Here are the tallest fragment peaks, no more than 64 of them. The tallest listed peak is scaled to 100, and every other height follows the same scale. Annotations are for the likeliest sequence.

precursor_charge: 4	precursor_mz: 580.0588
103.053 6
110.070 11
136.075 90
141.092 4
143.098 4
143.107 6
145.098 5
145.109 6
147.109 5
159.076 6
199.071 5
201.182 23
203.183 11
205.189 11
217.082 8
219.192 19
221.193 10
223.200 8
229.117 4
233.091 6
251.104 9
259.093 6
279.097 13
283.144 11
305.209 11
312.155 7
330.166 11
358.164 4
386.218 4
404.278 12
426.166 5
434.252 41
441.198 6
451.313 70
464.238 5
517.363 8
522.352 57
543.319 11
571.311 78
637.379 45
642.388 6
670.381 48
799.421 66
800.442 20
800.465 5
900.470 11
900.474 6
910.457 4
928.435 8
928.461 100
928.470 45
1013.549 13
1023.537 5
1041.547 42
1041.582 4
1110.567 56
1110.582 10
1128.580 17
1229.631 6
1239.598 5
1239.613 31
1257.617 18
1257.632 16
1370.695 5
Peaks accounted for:
- y1, 451.313
- y2, 522.352
- y3, 637.379
- y4, 800.442
- b1, 434.252
- b2, 571.311
- b3, 670.381
- b4, 799.421
- b5, 928.470
- b6, 1041.547
- b7, 1128.580
- b8, 1257.632
- b9, 1370.695
- b5-18, 910.457
- b6-18, 1023.537
- b7-18, 1110.567
- b8-18, 1239.613
- a2, 543.319
- a3, 642.388
- a5, 900.470
- a6, 1013.549
- a8, 1229.631
- SE-18 internal, 199.071
- SE internal, 217.082
- VE internal, 229.117
- YD-28 internal, 251.104
- EE internal, 259.093
- YD internal, 279.097
- EIS-18 internal, 312.155
- EIS internal, 330.166
- FYD internal, 426.166
- H immonium, 110.070
- Y immonium, 136.075
- whole tag, 305.209
Best match: (itraq8)-EHVEEISELFYDAK(itraq8)
Match confidence: 99%
Mods: an iTRAQ 8-plex tag on the N-terminus and an iTRAQ 8-plex tag on K14; Elemental formula: C91[13C]14H161N23[15N]2O33; Calculated monoisotopic mass: 2316.2099 Da; Precursor mass error: -1.6 ppm; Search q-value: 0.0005; Protein match: RuvB-like helicase (RUVBL1, A0ABI7WRT9); Position in protein: 428-441; Precursor neutral mass: 2316.206 Da; Stretches of unproven order: none

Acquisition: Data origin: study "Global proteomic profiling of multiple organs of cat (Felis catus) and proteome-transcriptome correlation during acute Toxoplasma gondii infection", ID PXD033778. Sampled organism(s): Felis catus. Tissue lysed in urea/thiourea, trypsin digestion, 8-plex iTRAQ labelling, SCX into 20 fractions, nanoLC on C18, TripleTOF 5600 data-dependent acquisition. Experimental condition: time: 7 days post-infection. Proteins were cut into peptides with trypsin. The peptides were measured on TripleTOF 5600.